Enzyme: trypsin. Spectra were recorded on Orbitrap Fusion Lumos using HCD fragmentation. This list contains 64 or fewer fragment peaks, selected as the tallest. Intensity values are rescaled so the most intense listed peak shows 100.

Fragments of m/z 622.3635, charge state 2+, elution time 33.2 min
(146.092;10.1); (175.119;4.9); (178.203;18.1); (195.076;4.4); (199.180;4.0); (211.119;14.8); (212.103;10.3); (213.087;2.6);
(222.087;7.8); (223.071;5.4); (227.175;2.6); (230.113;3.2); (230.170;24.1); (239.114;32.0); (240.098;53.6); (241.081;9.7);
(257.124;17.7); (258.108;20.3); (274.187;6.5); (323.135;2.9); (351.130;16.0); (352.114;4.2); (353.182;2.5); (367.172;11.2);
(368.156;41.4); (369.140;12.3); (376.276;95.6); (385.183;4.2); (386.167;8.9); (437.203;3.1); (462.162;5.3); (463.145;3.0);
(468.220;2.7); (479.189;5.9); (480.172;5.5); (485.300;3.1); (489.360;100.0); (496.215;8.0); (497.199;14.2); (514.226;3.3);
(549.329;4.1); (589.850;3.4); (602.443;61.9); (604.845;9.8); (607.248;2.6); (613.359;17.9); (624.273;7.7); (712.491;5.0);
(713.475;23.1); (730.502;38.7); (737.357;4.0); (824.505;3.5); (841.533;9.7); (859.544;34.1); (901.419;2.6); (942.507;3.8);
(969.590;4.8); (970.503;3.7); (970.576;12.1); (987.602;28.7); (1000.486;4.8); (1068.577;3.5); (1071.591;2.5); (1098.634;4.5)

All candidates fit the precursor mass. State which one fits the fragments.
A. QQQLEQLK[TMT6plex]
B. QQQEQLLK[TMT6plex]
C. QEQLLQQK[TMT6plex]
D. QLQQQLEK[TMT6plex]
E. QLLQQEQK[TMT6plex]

The answer is B. Matches among the b and y ions: 6 for A, 9 for B, 3 for C, 1 for D and 1 for E.

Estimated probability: 0.99
Annotation: y1 at 376.28, y2 at 489.36, y3 at 602.44, y4 at 730.50, y5 at 859.54, y6 at 987.60, b2 at 257.12, b3 at 385.18, b4 at 514.23, y4-H2O at 712.49, y4-NH3 at 713.48, y5-H2O at 841.53, y6-H2O at 969.59, y6-NH3 at 970.58, y6-H2O++ at 485.30, y7-NH3 at 1098.63, y7-H2O++ at 549.33, b2-H2O at 239.11, b2-NH3 at 240.10, b3-H2O at 367.17, b3-NH3 at 368.16, b4-H2O at 496.22, b4-NH3 at 497.20, b5-H2O at 624.27, b6-H2O at 737.36, precursor-H2O++ at 613.36, internal LL-CO at 199.18, internal LL at 227.18, internal QE-CO at 230.11, internal QE at 258.11, internal QQE at 386.17, cleaved tag at 230.17